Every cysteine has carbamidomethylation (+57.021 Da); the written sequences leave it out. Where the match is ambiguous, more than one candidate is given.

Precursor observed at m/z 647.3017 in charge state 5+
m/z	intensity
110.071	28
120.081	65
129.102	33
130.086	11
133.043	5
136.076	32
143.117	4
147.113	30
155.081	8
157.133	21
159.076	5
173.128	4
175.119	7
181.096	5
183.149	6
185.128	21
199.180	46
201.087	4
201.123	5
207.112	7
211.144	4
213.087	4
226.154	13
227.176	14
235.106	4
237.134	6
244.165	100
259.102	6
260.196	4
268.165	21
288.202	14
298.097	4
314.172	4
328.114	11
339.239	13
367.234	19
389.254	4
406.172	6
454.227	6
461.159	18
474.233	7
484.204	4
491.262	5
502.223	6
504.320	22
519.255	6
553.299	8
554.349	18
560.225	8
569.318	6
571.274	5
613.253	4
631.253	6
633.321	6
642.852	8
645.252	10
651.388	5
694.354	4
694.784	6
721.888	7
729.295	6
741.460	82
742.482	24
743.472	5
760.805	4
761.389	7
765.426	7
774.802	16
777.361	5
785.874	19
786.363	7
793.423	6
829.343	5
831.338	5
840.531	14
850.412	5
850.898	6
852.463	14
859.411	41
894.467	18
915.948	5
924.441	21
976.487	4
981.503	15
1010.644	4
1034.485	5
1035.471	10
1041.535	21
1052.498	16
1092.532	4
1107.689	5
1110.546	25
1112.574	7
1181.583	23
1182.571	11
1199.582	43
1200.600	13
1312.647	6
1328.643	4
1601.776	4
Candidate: YCHVSFQDDHVCLESAFTVRPLPDDPK
Confidence in the match: 99%
Alternatives: nothing close
Modifications: only the fixed ones; Elemental formula: C142H210N38O45S2; Monoisotopic mass: 3231.4754 Da; Bonds covered: 13 of 26; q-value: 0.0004; Source protein: Structural maintenance of chromosomes flexible hinge domain-containing protein 1 (Smchd1, Q6P5D8); Position in protein: 1124-1150; Organism: Mus musculus
Peak annotations: y2 = 244.17, imm. F = 120.08, y1-H2O = 129.10, imm. Y = 136.08, y1 = 147.11, imm. H = 110.07, b3 = 461.16, b12 2+ = 774.80, y2-H2O = 226.15, internal PDD = 328.11, y1-NH3 = 130.09, b10 2+ = 645.25, b4 = 560.23, y11 2+ = 642.85, y13 2+ = 721.89, y10 2+ = 569.32, b11 2+ = 694.78, b13 2+ = 831.34, imm. C(cam) = 133.04, y5 = 571.27, y23-NH3 2+ = 1328.64, y18 3+ = 694.35
Likely also present: IAEESNFPFIK (2+), giving b2 = 185.13, y2 = 260.20, b3 = 314.17, y4 = 504.32, y5 = 651.39, y6 = 765.43, y7 = 852.46, y8 = 981.50, b9 = 1035.47, y9 = 1110.55, y10 = 1181.58

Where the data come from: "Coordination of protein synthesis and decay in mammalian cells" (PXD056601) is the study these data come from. Species sampled: Mus musculus. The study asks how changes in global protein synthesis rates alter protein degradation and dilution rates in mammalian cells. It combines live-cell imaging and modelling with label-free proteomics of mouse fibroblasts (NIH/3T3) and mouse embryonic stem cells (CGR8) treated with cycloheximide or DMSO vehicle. The enzyme used for digestion was trypsin. Fragment spectra were generated by HCD and measured on Orbitrap Exploris 480.